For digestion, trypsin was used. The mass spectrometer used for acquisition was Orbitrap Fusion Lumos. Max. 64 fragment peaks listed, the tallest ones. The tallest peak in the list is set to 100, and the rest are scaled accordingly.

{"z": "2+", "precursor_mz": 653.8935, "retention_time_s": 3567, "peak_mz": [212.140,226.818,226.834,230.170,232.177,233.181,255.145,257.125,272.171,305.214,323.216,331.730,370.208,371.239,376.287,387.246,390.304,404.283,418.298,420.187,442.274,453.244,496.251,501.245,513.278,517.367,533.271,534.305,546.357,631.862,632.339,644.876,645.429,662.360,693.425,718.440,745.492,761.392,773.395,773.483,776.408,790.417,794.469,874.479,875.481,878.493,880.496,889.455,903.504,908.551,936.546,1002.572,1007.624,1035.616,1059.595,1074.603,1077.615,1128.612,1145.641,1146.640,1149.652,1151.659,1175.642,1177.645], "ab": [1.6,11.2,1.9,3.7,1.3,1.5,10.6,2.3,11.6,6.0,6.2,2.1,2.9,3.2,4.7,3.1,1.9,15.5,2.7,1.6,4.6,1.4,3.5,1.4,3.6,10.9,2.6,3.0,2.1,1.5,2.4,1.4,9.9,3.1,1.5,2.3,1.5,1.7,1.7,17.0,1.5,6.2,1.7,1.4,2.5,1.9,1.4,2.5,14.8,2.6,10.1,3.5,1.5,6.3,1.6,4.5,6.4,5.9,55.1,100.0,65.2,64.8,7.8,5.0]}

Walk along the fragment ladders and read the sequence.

The precursor m/z of 653.8935 at charge 2+ translates to a neutral mass of 1305.772 Da.

y series, read from the C-terminus, beginning at water plus a proton (19.018):
y2 272.171: +253.153 = perhaps P + R (order unknown)
y3 371.239: +99.068 = V
y4 534.305: +163.066 = Y
y5 662.360: +128.055 = Q
y6 790.417: +128.057 = Q
y7 903.504: +113.087 = L/I
Mass difference, last y ion to MH+: 403.28 = V with the terminal +304.21

The b series is read from the N-terminus and starts from a proton (1.007):
b1 404.283: +403.276 = V with the terminal +304.21
b2 517.367: +113.084 = L/I
b3 645.429: +128.062 = Q
b4 773.483: +128.054 = Q
b5 936.546: +163.063 = Y
b6 1035.616: +99.070 = V
Remainder from the last b ion to MH+ minus water: 253.15 = perhaps P + R (order unknown)

The steps fix (tmtpro)-VLQQYV[253.153], where a mass stands for residues that they leave open. Each L may be isoleucine.

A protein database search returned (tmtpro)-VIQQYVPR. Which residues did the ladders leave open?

The gap of 253.153 is PR, calculated 253.154.
Whole peptide: calculated 1305.773 Da, measured 1305.772.

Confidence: 99%
What each peak is:
| m/z | ion |
|---|---|
| 255.145 | y2-NH3 |
| 272.171 | y2 |
| 305.214 | cleaved tag |
| 370.208 | IQQ internal |
| 371.239 | y3 |
| 376.287 | a1 |
| 404.283 | b1 |
| 420.187 | QQY internal |
| 517.367 | b2 |
| 533.271 | IQQY internal |
| 534.305 | y4 |
| 645.429 | b3 |
| 662.360 | y5 |
| 745.492 | a4 |
| 773.395 | y6-NH3 |
| 773.483 | b4 |
| 790.417 | y6 |
| 903.504 | y7 |
| 908.551 | a5 |
| 936.546 | b5 |
| 1007.624 | a6 |
| 1035.616 | b6 |